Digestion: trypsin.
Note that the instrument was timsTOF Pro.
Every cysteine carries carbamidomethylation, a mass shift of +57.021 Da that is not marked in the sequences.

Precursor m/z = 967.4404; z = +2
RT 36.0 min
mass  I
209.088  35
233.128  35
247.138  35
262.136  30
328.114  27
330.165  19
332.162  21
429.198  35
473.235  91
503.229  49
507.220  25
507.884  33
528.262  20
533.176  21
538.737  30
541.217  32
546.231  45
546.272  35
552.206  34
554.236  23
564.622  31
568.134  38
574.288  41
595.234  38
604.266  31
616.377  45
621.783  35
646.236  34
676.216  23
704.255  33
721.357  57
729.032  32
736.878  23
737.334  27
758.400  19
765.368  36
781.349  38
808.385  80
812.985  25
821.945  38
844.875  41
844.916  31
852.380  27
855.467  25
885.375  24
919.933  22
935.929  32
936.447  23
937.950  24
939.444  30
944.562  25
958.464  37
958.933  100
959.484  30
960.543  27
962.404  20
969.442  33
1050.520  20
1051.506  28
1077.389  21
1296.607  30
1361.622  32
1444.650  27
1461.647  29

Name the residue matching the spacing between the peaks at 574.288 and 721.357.
The step is 147.069; phenylalanine (F) has residue mass 147.068 and matches it.

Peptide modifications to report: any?
Yes. Modification list: oxidation on M8.

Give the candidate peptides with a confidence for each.
MVTNGAYM[Oxidation]LESFTPNDK
Estimated probability: 99%

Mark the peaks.
262.136 y2
330.165 int. LES
332.162 b3
473.235 y4
503.229 b5
574.288 y5
721.357 y6
737.334 b7
808.385 y7
852.380 y15 2+
958.933 precursor-NH3 2+
1050.520 y9
1296.607 y11-CH4SO
1461.647 b13

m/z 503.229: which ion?
The signal at m/z 503.229 is annotated b5: the first 5 residues (MVTNG), charge 1+.

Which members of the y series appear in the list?
y2, y4, y5, y6, y7, y9 and y15.